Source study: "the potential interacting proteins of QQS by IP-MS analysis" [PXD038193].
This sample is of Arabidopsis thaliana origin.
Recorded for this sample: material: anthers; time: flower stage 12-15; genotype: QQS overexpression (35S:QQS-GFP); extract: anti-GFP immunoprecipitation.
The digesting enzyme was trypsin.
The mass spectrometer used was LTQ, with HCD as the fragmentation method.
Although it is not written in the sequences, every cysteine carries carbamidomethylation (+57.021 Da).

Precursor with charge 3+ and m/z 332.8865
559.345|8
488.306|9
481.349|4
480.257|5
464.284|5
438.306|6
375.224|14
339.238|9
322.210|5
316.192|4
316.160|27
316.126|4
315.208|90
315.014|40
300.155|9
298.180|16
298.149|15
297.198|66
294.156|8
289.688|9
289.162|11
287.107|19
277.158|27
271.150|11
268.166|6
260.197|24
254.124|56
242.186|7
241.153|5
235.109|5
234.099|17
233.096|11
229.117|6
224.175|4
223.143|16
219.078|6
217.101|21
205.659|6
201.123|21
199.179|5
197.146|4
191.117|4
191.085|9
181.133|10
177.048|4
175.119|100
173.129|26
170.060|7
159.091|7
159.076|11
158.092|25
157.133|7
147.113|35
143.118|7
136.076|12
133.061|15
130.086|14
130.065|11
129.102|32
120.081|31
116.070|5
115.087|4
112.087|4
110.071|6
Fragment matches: 129.102 y1-H2O | 130.086 y1-NH3 | 147.113 y1 | 224.175 b2-H2O | 242.186 b2 | 260.197 y2 | 322.210 b3-NH3 | 339.238 b3 | 375.224 y3 | 438.306 b4 | 488.306 y4 | 559.345 y5
Putative IDs:
1) KIPVALDLK (good, 90%)
Monoisotopic mass: 995.6379 Da; Neutral mass: 995.638 Da